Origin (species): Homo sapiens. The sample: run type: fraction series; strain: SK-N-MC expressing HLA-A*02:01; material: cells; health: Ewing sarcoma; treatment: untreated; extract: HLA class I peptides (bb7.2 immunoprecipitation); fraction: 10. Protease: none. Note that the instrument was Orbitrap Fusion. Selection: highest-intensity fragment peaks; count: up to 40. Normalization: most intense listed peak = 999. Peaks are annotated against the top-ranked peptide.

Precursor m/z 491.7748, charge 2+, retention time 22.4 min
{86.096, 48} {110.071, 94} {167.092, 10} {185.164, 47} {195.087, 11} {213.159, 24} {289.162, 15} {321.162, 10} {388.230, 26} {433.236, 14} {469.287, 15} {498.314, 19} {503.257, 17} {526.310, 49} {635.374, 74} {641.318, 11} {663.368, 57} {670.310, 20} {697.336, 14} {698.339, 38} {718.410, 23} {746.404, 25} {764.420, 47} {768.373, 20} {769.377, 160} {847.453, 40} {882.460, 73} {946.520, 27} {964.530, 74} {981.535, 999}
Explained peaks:
* 469.287 = b4
* 526.310 = b5 +G
* 663.368 = b6 +H
* 764.420 = b7 +T
* 433.236 = b8^2+ +T
* 746.404 = b7-H2O
* 847.453 = b8-H2O
* 498.314 = a5
* 635.374 = a6
* 86.096 = immonium L/I
* 110.071 = immonium H
Leading candidate: RLAQGHTTV
Certainty: 99%
PTMs: none
Monoisotopic mass: 981.5356 Da
Intensity explained: 23%
Backbone bonds with an ion: 5 of 8
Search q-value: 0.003
Source protein: Plectin (PLEC, Q15149)
Residues: 2808-2816
Order not fixed by the main ion series: R1-Q4
Probable co-eluting peptide: VLAGHDNRV/2 at m/z 490.77, with b2 213.159, y3 388.230, y4 503.257, y6 697.336, y7 768.373